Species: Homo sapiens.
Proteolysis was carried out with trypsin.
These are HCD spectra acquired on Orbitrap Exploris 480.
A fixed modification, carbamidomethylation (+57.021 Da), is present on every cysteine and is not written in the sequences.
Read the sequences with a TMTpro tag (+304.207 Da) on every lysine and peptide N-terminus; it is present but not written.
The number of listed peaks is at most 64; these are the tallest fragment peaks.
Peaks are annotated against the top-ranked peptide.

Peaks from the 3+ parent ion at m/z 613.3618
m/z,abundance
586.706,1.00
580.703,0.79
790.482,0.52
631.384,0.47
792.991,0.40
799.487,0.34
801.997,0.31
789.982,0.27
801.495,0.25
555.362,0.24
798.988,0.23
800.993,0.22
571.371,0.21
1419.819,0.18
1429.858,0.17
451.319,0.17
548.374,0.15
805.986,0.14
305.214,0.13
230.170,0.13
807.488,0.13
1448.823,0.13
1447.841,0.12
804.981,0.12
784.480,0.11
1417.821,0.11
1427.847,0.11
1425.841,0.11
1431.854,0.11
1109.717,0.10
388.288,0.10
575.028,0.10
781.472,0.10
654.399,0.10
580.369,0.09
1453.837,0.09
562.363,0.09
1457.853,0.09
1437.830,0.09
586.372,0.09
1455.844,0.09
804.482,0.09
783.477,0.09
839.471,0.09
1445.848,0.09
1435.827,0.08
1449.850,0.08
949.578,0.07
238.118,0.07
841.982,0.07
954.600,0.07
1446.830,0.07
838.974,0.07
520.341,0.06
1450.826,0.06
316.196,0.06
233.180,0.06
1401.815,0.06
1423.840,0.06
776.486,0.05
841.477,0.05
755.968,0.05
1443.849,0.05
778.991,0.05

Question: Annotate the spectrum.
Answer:
- y1 +K, 451.319
- y4 +PEK, 1109.717
- y4++, 555.362
- b2 +TR, 562.363
- b3-H3PO4, 631.384
- b3-H3PO4++, 316.196
- precursor-H3PO4+++, 580.703
- cleaved tag, 305.214

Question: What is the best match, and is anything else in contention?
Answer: TRS[Phospho]PEKK (prob. 95%)

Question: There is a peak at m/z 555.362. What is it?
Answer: m/z 555.362 = y4++; the last 4 residues (PEKK), charge 2+.

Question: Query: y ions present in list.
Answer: y1 and y4.

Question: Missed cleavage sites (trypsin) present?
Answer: Missed after R2 and K6; count 2.